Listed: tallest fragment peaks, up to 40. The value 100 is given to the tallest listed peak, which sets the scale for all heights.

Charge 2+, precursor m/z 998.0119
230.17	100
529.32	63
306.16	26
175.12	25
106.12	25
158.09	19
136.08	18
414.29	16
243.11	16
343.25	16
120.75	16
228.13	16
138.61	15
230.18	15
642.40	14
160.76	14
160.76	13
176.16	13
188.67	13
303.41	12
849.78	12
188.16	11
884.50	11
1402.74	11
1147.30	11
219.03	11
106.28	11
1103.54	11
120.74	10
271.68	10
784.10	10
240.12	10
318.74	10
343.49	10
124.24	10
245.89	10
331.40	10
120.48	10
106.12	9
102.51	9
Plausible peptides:
- (tmt)-IADINQVYTQNAEMR	99%
Modified residues: a TMT 6/10/11-plex tag on the N-terminus
Formula: C82[13C]4H140N23[15N]O28S
Monoisotopic mass: 1994.0094 Da
Intensity explained: 46%
Backbone bonds with an ion: 7 of 14
Measured neutral mass: 1994.009 Da
Identified fragments: 136.08 = imm(Y); 158.09 = y1-NH3; 175.12 = y1; 230.17 = tag ion; 306.16 = y2; 343.25 = b1; 414.29 = b2; 529.32 = b3; 642.40 = b4; 884.50 = b6

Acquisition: The origin of the sample is Drosophila melanogaster. The sample: material: whole embryos; time: 3-5 h after egg laying (post-MZT); extract: iPOND streptavidin pull-down of EdU-labelled nascent chromatin; multiplexed conditions: EdU pulse and thymidine chase replicates. enzyme=trypsin. Fragmentation by HCD.